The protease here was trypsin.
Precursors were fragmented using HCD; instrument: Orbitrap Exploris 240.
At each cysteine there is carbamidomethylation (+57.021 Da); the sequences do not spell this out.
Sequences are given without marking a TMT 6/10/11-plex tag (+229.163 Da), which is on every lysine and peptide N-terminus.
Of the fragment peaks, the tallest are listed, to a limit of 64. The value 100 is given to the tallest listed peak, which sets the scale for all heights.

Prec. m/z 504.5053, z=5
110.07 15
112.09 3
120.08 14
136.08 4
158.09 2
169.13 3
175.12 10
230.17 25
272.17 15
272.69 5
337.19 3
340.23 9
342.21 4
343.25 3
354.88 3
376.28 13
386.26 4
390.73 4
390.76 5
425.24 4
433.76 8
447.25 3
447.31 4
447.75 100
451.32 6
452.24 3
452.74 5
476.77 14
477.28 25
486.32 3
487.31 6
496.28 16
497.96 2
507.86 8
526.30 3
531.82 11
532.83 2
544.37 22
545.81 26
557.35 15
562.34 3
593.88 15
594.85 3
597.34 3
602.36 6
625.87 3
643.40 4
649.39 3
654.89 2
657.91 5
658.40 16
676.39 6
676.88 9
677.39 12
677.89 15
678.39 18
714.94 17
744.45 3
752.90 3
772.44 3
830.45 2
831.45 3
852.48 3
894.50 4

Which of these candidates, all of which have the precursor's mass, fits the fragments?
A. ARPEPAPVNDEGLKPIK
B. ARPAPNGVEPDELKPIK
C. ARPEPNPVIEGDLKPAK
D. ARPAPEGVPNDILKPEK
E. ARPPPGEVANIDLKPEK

Answer: C

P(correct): 99%
Peaks accounted for: 112.09 is immonium R-NH3, 230.17 is cleaved tag, 272.69 is y3²⁺, 342.21 is b4²⁺, 376.28 is y1, 390.73 is b5²⁺, 447.31 is y2, 447.75 is b6²⁺, 451.32 is y4²⁺, 496.28 is b7²⁺, 507.86 is y5²⁺, 544.37 is y3, 545.81 is b8²⁺, 593.88 is y7²⁺, 602.36 is b9²⁺, 643.40 is internal GDLK, 649.39 is y8-H2O²⁺, 658.40 is y8²⁺, 714.94 is y9²⁺, 752.90 is b12²⁺, 894.50 is b6